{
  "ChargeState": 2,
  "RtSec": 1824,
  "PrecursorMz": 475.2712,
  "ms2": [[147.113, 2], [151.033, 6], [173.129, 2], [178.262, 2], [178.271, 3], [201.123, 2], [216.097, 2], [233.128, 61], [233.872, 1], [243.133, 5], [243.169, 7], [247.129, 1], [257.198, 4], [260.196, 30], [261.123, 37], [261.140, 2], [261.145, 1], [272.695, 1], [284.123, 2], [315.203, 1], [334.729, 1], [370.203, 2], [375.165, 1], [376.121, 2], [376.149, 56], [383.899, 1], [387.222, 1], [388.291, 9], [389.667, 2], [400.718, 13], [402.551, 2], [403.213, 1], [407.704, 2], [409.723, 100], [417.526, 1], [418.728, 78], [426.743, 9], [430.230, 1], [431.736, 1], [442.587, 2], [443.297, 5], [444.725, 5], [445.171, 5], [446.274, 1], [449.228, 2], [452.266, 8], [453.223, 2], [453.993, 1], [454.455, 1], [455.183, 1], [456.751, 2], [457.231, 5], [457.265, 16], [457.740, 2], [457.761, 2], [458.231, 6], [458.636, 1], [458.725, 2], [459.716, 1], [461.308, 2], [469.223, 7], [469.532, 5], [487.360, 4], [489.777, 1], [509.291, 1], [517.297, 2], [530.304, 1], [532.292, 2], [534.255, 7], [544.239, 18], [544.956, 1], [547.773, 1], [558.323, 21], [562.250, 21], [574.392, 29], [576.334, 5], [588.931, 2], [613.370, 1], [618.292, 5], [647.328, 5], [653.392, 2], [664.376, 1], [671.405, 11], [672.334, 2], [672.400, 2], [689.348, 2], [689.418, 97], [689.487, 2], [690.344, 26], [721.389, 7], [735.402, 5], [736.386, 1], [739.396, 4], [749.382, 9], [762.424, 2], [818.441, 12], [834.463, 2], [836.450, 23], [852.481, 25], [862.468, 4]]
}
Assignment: PYDSVKKI
Chance of being right: 99%
Elemental formula: C44H72N10O13
Monoisotopic mass: 948.5280 Da
Precursor mass error: -0.2 ppm
Intensity explained: 65%
Bonds covered: 7 of 7
Source protein: Ubiquitin D (UBD, O15205)
Protein's organism: Homo sapiens
Precursor neutral mass: 948.528 Da
Order not fixed by the main ion series: none
Identified fragments: {"260.196": "y2", "388.291": "y3", "487.360": "y4", "574.392": "y5", "689.418": "y6", "852.481": "y7", "426.743": "y7++", "261.123": "b2", "376.149": "b3", "562.250": "b5", "690.344": "b6", "818.441": "b7", "409.723": "b7++", "243.169": "y2-NH3", "671.405": "y6-H2O", "834.463": "y7-H2O", "445.171": "b4-H2O", "544.239": "b5-H2O", "672.334": "b6-H2O", "400.718": "b7-H2O++", "233.128": "a2", "534.255": "a5", "257.198": "internal-KK", "315.203": "internal-SVK", "430.230": "internal-DSVK", "443.297": "internal-SVKK"}

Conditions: Organism of origin: Homo sapiens. The study implements ion mobility timsTOF mass spectrometry for immunopeptidomics of HLA-presented peptides and compares it with orbitrap-based immunopeptidomics on benign and malignant primary samples of solid tissue and hematological origin. Benign tissue immunopeptidomes were used to build reference databases and to identify tumor antigens. The sample: extract: HLA ligand immunoaffinity purification; method: Orbitrap Fusion Lumos DDA. Which protease was used? None; the peptides were measured undigested. Fragmentation method: CID.